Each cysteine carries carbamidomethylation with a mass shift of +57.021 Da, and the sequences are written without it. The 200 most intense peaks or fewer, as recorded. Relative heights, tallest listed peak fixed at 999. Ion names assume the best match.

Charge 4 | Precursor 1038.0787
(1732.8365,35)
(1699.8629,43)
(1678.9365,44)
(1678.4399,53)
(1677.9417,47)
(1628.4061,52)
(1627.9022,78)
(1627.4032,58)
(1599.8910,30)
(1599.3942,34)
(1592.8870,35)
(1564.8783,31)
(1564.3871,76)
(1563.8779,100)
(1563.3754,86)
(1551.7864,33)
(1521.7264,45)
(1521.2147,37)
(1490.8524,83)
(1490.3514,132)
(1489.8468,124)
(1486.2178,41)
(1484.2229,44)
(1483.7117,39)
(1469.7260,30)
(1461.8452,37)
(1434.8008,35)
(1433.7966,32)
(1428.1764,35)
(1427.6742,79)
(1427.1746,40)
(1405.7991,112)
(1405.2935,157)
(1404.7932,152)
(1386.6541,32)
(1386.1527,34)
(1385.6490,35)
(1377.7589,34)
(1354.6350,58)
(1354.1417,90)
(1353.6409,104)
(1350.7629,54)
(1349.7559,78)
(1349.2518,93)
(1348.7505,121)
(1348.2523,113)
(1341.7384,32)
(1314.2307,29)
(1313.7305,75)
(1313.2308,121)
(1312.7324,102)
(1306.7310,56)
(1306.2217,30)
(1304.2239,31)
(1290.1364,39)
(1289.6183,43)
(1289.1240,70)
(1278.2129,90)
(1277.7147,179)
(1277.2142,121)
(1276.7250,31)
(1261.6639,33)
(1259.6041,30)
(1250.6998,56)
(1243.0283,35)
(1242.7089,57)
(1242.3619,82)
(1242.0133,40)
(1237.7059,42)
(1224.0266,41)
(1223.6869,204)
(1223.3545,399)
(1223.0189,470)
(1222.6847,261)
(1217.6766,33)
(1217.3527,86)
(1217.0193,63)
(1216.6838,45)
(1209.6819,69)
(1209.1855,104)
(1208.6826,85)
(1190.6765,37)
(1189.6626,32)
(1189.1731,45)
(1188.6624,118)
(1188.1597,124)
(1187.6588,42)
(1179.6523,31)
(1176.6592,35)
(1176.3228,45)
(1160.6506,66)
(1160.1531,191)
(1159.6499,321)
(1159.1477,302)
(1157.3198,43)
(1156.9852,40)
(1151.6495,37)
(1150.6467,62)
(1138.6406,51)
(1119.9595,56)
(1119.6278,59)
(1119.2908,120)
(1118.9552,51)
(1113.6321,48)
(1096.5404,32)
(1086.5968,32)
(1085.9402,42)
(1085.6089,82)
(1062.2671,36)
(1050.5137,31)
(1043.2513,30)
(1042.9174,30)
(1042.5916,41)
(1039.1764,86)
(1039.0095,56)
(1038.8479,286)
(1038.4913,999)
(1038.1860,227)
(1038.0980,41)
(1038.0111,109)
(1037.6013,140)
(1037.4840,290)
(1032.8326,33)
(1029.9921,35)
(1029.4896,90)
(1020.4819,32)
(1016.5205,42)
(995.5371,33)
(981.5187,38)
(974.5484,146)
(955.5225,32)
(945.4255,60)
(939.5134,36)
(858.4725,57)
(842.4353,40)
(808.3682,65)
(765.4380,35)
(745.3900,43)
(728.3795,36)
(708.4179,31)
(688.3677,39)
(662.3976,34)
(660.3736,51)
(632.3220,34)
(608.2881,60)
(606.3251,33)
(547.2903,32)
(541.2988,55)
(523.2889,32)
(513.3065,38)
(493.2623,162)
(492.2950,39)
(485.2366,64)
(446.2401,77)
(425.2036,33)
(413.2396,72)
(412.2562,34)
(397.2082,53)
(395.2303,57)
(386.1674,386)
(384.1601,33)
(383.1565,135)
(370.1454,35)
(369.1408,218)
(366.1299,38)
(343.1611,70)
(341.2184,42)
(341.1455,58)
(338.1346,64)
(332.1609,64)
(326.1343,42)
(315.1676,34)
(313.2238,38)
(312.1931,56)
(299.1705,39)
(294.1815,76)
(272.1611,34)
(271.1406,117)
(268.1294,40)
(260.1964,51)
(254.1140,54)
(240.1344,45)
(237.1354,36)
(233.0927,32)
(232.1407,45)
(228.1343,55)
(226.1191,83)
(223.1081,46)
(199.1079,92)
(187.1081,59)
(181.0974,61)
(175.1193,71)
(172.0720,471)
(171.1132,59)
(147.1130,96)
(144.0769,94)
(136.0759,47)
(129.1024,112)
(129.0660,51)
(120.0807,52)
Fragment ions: [(120.0807, "immonium F"), (129.1024, "y1-18"), (147.1130, "y1"), (272.1611, "internal-LTG"), (294.1815, "internal-PTL-18"), (312.1931, "internal-PTL"), (341.2184, "internal-LQV"), (413.2396, "internal-PTLT"), (493.2623, "y5"), (541.2988, "internal-PTLTGA"), (608.2881, "y6"), (808.3682, "y8"), (945.4255, "y9"), (974.5484, "y28^3"), (1042.5916, "y30^3"), (1042.9174, "y30^3 M+1"), (1043.2513, "y30^3 M+2"), (1118.9552, "y33^3"), (1119.2908, "y33^3 M+1"), (1119.6278, "y33^3 M+2"), (1119.9595, "y33^3 M+3"), (1150.6467, "y22-17^2"), (1159.1477, "y22^2"), (1159.6499, "y22^2 M+1"), (1160.1531, "y22^2 M+2"), (1160.6506, "y22^2 M+3"), (1208.6826, "y23^2"), (1209.1855, "y23^2 M+1"), (1209.6819, "y23^2 M+2"), (1222.6847, "y36^3"), (1223.0189, "y36^3 M+1"), (1223.3545, "y36^3 M+2"), (1223.6869, "y36^3 M+3"), (1277.2142, "y24^2"), (1277.7147, "y24^2 M+1"), (1278.2129, "y24^2 M+2"), (1304.2239, "y25-17^2"), (1312.7324, "y25^2"), (1313.2308, "y25^2 M+1"), (1313.7305, "y25^2 M+2"), (1314.2307, "y25^2 M+3"), (1348.2523, "y26^2"), (1348.7505, "y26^2 M+1"), (1349.2518, "y26^2 M+2"), (1349.7559, "y26^2 M+3"), (1404.7932, "y27^2"), (1405.2935, "y27^2 M+1"), (1405.7991, "y27^2 M+2"), (1489.8468, "y29^2"), (1490.3514, "y29^2 M+1"), (1490.8524, "y29^2 M+2"), (1563.3754, "y30^2"), (1563.8779, "y30^2 M+1"), (1564.3871, "y30^2 M+2"), (1564.8783, "y30^2 M+3"), (1627.4032, "y32^2"), (1627.9022, "y32^2 M+1"), (1628.4061, "y32^2 M+2"), (1677.9417, "y33^2"), (1678.4399, "y33^2 M+1"), (1678.9365, "y33^2 M+2")]
Putative IDs:
- [Acetyl]-QVDVPTLTGAFGILAAHVPTLQVLRPGLVVVHAEDGTTSK (confidence 90%)
Mods: acetylation on the N-terminus
Chemical formula: C187H306N50O56
Species: Homo sapiens
Neutral mass: 4148.286 Da
Order not fixed by the main ion series: Q1-V4, P5-L7, G9-A10, P19-V31, A33-E34, G36-S39

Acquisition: Derived from Homo sapiens. enzyme=trypsin. The spectra were recorded with HCD fragmentation.